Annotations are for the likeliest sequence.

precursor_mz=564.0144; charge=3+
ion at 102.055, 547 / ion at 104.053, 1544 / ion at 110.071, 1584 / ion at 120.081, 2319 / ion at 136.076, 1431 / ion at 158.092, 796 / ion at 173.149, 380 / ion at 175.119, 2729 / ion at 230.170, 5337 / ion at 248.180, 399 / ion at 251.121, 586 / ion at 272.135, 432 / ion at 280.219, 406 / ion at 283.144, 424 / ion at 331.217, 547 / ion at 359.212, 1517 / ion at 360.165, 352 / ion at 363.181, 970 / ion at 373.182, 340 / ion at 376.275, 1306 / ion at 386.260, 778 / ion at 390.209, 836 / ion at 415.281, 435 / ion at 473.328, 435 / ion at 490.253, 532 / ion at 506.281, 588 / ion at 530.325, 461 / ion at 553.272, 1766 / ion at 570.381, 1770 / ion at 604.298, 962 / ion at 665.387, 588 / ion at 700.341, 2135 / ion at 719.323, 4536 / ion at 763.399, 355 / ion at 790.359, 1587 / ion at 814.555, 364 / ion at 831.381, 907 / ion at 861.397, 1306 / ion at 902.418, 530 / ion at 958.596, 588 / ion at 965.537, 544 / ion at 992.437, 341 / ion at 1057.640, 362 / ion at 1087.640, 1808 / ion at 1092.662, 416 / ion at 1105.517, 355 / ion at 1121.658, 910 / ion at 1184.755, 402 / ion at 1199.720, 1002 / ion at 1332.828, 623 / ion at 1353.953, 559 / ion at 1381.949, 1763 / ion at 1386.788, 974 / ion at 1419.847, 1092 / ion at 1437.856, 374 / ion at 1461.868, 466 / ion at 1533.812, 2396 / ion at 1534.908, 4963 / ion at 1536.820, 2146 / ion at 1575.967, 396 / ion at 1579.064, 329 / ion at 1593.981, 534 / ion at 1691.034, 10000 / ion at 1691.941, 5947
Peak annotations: y2 473.328 | y3 570.381 | y6 1184.755 | b1 359.212 | b2 506.281 | b4 763.399 | a1 331.217 | immonium E 102.055 | immonium F 120.081 | whole tag 230.170
Match: (+229.16)-EFWAK(+229.16)PK(+229.16)P
Confidence: strong
Mods: a TMT 6/10/11-plex tag on the N-terminus, a TMT 6/10/11-plex tag on K5 and a TMT 6/10/11-plex tag on K7 | Formula: C74[13C]12H131N14[15N]3O17 | Precursor error: -0.5 ppm | Share of listed intensity explained: 16% | Bond coverage: 5 of 7 | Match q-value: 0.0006

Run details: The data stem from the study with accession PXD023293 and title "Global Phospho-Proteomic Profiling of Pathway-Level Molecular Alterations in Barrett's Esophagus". The sample under study is from Homo sapiens. Sample conditions: material: esophageal biopsy; multiplexed: Barrett's esophagus, paired adjacent normal and non-Barrett's control biopsies. Proteolysis was carried out with trypsin. MS instrument: Q Exactive HF-X. Processing: isotope clusters collapsed and converted to charge 1; other peaks left as measured.